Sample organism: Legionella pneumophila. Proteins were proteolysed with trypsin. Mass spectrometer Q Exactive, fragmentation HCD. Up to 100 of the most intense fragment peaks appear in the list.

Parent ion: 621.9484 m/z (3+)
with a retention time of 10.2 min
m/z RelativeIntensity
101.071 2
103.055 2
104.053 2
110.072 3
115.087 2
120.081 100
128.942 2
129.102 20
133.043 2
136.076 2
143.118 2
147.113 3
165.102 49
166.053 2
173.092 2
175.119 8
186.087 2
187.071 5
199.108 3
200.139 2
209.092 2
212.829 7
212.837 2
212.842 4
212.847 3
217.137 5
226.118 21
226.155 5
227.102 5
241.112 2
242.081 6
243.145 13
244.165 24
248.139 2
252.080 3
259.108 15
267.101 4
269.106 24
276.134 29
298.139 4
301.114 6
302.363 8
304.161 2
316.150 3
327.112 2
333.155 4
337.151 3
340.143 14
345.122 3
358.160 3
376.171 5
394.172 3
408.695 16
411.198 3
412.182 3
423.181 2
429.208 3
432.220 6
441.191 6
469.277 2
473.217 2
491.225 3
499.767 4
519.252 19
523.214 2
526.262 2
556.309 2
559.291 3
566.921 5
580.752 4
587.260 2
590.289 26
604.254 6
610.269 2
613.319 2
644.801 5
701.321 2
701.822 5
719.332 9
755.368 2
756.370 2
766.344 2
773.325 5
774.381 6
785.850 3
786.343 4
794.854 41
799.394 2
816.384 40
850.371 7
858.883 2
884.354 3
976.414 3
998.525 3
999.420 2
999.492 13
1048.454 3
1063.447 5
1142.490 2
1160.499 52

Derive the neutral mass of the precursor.
It comes to 1862.823 Da, via (m/z − 1.00728) × 3.

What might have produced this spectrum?
FQGENKPSC(cam)PEASGAER (prob. 99%)

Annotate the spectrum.
175.119  y_1
304.161  y_2
432.220  y_4
519.252  y_5
590.289  y_6
719.332  y_7
816.384  y_8
408.695  y_8²⁺
976.414  y_9
1063.447  y_10
1160.499  y_11
580.752  y_11²⁺
644.801  y_12²⁺
701.822  y_13²⁺
766.344  y_14²⁺
794.854  y_15²⁺
858.883  y_16²⁺
276.134  b_2
333.155  b_3
1048.454  b_9
701.321  y_7-H2O
1142.490  y_11-H2O
785.850  y_15-H2O²⁺
786.343  y_15-NH3²⁺
850.371  y_16-NH3²⁺
259.108  b_2-NH3
248.139  a_2
186.087  int QG
187.071  int GE
199.108  int PE-CO
209.092  int PE-H2O
226.155  int KP
227.102  int PE
243.145  int NK
298.139  int PEA
301.114  int GEN
327.112  int PSC(cam)-H2O
345.122  int PSC(cam)
429.208  int GENK
473.217  int KPSC(cam)
101.071  imm(Q)
120.081  imm(F)
133.043  imm(C(cam))

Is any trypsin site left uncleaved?
There are none.

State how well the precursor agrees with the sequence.
The m/z should be 621.9479 in theory, so the error is +0.9 ppm.

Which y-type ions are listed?
y1, y2, y4, y5, y6, y7, y8, y9, y10, y11, y12, y13, y14, y15 and y16.

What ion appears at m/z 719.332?
What appears at m/z 719.332 is y_7, namely the last 7 residues (EASGAER), charge 1+.